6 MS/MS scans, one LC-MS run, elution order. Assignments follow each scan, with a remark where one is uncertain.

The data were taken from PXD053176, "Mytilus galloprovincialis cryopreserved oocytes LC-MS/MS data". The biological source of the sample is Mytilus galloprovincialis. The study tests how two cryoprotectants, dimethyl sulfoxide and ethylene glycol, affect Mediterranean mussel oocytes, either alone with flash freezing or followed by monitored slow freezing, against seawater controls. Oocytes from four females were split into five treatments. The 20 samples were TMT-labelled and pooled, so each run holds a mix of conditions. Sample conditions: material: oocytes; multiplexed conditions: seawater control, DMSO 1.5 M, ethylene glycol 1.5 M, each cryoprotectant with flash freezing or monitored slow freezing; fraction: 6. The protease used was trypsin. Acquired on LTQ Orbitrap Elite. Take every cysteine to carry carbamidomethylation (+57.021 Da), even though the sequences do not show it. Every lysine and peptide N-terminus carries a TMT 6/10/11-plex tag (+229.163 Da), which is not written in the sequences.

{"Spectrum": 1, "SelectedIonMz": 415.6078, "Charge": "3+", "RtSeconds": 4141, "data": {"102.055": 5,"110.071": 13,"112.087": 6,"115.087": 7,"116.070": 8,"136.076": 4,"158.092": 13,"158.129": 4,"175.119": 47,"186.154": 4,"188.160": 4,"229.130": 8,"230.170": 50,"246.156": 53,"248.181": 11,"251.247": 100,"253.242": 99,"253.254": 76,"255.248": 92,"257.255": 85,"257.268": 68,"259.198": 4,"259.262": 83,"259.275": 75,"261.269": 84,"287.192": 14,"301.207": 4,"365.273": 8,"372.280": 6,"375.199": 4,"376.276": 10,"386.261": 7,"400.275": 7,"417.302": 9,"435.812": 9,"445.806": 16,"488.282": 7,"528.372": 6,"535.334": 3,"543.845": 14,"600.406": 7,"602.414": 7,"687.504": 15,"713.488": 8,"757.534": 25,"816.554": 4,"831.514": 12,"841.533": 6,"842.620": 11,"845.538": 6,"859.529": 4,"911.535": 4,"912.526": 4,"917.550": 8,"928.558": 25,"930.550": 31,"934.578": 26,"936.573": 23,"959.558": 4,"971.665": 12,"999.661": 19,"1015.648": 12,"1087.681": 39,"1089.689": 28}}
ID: GIKLEAR
Confidence in the match: very likely, 95%
Not ruled out: none found
Chemical formula: C50[13C]8H103N13[15N]2O14
Theoretical neutral mass: 1243.8018 Da
Protein match: VWFD domain-containing protein (MGAL_10B092382A, A0A8B6HNF8)
Stretches of unproven order: none
Peak identities: imm E (102.055), imm R-NH3 (112.087), y1-NH3+ (158.092), y1+ (175.119), y2-NH3+ (229.130), whole tag (230.170), y2+ (246.156), a1+ (259.198), b1+ (287.192), a2+ (372.280), y3+ (375.199), b2+ (400.275), b4++ (435.812), y4+ (488.282), b3+ (757.534), y5+ (845.538), a5+ (971.665), b5+ (999.661)

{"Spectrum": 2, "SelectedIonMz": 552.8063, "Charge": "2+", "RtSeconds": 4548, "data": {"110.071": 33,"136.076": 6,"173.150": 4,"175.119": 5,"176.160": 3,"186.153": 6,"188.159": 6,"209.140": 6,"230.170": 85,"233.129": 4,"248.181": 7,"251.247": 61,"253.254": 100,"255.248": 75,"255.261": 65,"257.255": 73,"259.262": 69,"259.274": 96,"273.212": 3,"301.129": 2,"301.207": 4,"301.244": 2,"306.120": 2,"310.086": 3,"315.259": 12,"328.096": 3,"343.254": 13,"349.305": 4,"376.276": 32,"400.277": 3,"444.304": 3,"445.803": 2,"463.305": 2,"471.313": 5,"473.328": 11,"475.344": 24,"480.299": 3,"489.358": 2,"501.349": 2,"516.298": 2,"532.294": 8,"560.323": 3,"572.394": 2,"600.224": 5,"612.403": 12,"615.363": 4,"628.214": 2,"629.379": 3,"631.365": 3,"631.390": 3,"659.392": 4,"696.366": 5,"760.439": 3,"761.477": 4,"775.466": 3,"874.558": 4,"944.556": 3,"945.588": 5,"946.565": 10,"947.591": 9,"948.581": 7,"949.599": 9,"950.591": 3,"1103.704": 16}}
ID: none found

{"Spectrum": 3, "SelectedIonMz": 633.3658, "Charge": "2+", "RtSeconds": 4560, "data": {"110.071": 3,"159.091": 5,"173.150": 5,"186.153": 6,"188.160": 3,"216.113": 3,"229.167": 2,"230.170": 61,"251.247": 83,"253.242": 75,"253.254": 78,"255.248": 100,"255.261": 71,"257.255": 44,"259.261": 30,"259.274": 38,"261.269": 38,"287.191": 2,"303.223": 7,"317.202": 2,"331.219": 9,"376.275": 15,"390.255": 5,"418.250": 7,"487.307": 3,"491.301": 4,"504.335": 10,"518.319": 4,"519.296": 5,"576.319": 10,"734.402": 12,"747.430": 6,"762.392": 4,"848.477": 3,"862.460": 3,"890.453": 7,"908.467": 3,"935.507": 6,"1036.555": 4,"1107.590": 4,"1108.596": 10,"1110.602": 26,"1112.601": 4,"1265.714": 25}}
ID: TSTGWQK
Confidence in the match: very likely, 90%
Not ruled out: none found
Chemical formula: C51[13C]8H94N12[15N]2O16
Theoretical neutral mass: 1264.7181 Da
Protein match: Amyloid beta A4 protein (MGAL_10B044903, A0A8B6FT12)
Stretches of unproven order: none
Peak identities: imm W (159.091), whole tag (230.170), a1+ (303.223), b1+ (331.219), y1+ (376.275), a2+ (390.255), b2+ (418.250), y2-NH3+ (487.307), a3+ (491.301), y2+ (504.335), b3+ (519.296), b4+ (576.319), a5+ (734.402), y4+ (747.430), b5+ (762.392), y5+ (848.477), a6+ (862.460), b6+ (890.453), y6+ (935.507), prec+ (1265.714)

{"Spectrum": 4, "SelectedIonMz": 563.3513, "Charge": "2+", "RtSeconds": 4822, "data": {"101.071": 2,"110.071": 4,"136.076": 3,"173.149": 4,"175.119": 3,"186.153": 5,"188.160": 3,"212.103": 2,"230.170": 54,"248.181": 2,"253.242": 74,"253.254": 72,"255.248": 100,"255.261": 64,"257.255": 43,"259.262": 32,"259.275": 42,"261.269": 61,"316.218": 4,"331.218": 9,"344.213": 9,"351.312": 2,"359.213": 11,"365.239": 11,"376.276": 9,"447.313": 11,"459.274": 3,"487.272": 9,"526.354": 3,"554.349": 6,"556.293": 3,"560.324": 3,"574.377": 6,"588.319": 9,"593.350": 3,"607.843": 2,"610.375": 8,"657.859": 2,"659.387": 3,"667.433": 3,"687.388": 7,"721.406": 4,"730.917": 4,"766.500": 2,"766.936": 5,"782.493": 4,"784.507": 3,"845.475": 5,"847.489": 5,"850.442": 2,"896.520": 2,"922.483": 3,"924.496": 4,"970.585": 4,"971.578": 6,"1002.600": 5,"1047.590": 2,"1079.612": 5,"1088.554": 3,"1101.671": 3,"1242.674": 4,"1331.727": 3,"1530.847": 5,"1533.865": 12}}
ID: NPILVQGR
Confidence in the match: toss-up, 45%
Not ruled out: anything else - toss-up, 55%
Peak identities: imm Q (101.071), y1+ (175.119), whole tag (230.170), a1+ (316.218), b1+ (344.213), y4+ (459.274), a3+ (526.354), b3+ (554.349), b4+ (667.433), b5+ (766.500), y7+ (782.493)

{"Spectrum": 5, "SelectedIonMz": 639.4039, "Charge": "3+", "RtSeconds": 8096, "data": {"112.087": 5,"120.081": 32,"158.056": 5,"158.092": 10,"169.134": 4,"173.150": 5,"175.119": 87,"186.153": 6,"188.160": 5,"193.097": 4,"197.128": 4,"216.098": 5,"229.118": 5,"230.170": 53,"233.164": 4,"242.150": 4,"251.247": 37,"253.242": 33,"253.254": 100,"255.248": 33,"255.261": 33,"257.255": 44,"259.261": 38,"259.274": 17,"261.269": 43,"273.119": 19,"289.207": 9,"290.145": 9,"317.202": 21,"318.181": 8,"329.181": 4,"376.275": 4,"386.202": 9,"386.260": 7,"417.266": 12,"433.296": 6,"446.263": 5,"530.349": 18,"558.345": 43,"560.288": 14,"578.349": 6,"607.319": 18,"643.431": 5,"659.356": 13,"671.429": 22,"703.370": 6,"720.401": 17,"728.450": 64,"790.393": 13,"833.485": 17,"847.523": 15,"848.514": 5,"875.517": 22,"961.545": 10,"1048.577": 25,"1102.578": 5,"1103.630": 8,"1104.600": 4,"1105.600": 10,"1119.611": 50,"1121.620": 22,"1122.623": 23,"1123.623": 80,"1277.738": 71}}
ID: no confident match
Some peaks fit a peptide that may have been co-isolated: SQLLGFIDR, 2+, precursor 639.37. Ions: y1+ (175.119), y2+ (290.145), b3+ (558.345), y5+ (607.319), b4+ (671.429), y6+ (720.401), b5+ (728.450), y7+ (833.485), b6+ (875.517), y8+ (961.545), b8+ (1103.630)

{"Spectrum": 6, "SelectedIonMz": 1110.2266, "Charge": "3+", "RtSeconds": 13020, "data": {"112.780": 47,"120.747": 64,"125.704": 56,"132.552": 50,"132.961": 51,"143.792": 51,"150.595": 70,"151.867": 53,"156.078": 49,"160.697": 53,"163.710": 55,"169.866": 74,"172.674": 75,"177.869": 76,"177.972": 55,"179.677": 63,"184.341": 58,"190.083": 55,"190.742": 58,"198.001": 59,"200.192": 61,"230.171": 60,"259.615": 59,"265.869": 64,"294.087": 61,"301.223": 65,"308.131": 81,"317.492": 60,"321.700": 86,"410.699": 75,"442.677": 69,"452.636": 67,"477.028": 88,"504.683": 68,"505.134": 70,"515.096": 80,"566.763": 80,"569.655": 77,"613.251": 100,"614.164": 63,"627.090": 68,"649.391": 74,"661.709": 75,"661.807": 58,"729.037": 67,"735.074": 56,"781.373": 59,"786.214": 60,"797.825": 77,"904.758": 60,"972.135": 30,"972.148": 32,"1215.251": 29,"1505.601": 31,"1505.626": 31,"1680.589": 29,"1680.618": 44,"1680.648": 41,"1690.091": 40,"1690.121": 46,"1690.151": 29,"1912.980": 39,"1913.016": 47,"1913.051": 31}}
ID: not identified